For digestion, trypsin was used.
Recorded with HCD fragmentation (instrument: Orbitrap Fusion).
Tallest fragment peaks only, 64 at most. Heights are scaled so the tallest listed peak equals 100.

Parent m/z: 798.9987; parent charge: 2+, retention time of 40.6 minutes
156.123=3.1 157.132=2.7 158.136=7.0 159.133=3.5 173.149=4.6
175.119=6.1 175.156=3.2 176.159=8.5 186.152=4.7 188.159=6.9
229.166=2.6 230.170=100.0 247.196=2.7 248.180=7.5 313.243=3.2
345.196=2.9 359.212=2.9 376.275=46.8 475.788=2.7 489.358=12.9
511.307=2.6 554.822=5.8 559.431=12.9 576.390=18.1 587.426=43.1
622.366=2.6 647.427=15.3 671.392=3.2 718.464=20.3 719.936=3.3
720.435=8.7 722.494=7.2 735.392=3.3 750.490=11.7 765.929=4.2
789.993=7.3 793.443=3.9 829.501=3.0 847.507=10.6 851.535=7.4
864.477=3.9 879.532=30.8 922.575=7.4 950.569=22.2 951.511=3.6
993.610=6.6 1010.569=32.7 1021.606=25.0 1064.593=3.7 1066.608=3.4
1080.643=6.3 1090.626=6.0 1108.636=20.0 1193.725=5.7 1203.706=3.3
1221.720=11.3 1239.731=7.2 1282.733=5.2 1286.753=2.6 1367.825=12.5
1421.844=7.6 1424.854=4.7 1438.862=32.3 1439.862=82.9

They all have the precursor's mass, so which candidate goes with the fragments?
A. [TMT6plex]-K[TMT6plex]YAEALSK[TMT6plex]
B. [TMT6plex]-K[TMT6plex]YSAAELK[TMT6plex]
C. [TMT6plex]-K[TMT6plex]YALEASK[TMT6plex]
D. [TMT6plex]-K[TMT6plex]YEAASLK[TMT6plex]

Answer: D

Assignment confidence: 99%
Labelled peaks:
y1 376.275
y2 489.358
y3 576.390
y4 647.427
y5 718.464
y6 847.507
y7 1010.569
b1 587.426
b2 750.490
b3 879.532
b4 950.569
b4^2 475.788
b5 1021.606
b5^2 511.307
b6 1108.636
b6^2 554.822
b7 1221.720
y6-H2O 829.501
b6-H2O 1090.626
b7-H2O 1203.706
a1 559.431
a2 722.494
a3 851.535
a4 922.575
a5 993.610
a6 1080.643
a7 1193.725
parent-H2O^2 789.993
whole tag 230.170